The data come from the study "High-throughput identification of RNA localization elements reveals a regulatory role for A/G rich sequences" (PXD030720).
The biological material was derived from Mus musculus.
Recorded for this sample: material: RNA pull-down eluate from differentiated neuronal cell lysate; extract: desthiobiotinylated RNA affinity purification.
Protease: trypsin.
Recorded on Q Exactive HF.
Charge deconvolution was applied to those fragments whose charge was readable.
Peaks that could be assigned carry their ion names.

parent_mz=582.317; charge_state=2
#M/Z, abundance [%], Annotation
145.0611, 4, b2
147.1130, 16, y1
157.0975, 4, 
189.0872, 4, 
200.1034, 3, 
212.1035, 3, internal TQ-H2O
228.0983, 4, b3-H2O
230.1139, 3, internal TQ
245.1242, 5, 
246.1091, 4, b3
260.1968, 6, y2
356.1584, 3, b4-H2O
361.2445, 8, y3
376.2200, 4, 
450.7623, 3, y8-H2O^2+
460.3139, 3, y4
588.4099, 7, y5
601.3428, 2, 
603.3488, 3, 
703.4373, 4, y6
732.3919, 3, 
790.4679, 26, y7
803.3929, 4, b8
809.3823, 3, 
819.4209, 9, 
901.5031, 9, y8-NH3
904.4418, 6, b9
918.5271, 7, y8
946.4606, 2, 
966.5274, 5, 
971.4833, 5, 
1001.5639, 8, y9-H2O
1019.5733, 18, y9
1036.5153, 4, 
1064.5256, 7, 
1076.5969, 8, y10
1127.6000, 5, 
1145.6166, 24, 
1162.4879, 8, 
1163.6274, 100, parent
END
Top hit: SGTQSDKVTLK, 0.99
Calculated mass: 1162.6194 Da
Cleavages seen: 10 of 10
Protein's organism: Mus musculus
Observed mass: 1162.619 Da
Order not fixed by the main ion series: none